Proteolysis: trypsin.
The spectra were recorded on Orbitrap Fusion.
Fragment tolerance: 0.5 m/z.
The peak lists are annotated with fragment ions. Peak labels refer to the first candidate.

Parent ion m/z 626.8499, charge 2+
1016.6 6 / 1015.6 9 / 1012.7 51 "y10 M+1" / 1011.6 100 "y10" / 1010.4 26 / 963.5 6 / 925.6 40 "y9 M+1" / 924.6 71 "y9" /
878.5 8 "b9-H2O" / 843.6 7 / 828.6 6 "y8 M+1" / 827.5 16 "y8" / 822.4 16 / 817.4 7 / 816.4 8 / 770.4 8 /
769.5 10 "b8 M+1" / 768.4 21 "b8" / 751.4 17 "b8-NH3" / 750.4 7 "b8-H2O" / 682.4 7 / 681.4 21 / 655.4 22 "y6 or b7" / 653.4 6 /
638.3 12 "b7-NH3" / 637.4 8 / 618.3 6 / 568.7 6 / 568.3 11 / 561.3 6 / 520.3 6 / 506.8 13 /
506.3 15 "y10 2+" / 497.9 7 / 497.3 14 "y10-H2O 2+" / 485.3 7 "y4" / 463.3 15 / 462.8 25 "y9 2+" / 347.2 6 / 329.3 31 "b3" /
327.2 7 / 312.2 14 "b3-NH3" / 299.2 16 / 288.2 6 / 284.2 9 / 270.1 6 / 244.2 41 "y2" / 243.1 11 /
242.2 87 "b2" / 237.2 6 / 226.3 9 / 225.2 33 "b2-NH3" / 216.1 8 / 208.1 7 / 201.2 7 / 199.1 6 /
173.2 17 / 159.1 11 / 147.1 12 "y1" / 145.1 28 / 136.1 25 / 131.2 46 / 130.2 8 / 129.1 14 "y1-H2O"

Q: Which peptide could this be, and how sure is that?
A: LQSPGDGLQIPK
Probability: 99%
Other contenders: none in contention

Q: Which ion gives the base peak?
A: Peak m/z 1011.6 -> y10: the last 10 residues (SPGDGLQIPK), charge 1+.

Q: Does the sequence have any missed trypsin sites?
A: Zero.

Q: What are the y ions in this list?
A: y1, y2, y4, y8, y9 and y10.

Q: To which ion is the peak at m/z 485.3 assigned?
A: What appears at m/z 485.3 is y4, namely the last 4 residues (QIPK), charge 1+.